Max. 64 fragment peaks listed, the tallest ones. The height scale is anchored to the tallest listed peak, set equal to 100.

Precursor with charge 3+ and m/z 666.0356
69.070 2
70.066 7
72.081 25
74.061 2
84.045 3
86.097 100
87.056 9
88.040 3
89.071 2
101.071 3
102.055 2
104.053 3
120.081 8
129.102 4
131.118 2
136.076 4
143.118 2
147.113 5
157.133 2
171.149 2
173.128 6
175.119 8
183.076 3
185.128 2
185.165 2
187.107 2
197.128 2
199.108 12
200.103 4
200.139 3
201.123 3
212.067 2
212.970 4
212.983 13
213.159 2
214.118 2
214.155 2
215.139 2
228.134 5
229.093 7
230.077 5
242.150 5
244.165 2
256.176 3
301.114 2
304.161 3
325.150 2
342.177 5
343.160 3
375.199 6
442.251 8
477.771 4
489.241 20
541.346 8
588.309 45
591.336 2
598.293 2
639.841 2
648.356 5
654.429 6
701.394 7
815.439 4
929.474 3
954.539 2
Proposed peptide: VRVSVLNDALNNIVNAER (99%)
PTMs: none; Elemental formula: C84H146N28O28; Theoretical neutral mass: 1995.0861 Da; Precursor mass error: -0.6 ppm; Bond coverage: 13 of 17; Observed mass: 1995.085 Da; Order not shown by the fragments: V1-R2, V3-V5, N7-D8
Fragment ions: V immonium (72.08); E-H2O immonium (84.05); L/I immonium (86.10); N immonium (87.06); D immonium (88.04); E immonium (102.06); b2-NH3 2+ (120.08); int AL-CO (157.13); y1 (175.12); int AL (185.13); int VL-CO (185.17); int VS (187.11); int LN-CO (200.14); int VL (213.16); int VN (214.12); int LN (228.13); int NN (229.09); int ND (230.08); b2 (256.18); int NDA (301.11); y2 (304.16); int LNN (342.18); int LND (343.16); y3 (375.20); b8 2+ (442.25); b9 2+ (477.77); y4 (489.24); b5 (541.35); y5 (588.31); b11 2+ (591.34); b12-NH3 2+ (639.84); b12 2+ (648.36); b6 (654.43); y6 (701.39); y7 (815.44); y8 (929.47); b9 (954.54)

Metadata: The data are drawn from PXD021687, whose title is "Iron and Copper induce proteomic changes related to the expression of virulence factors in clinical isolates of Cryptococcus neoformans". Source organism: Cryptococcus neoformans VNI. Recorded for this sample: strain: clinical isolate 2807 (VNI); material: cytoplasmic protein extract of yeast cells; medium: minimal medium. The peptides come from proteins digested with trypsin. Instrument used: Q Exactive HF.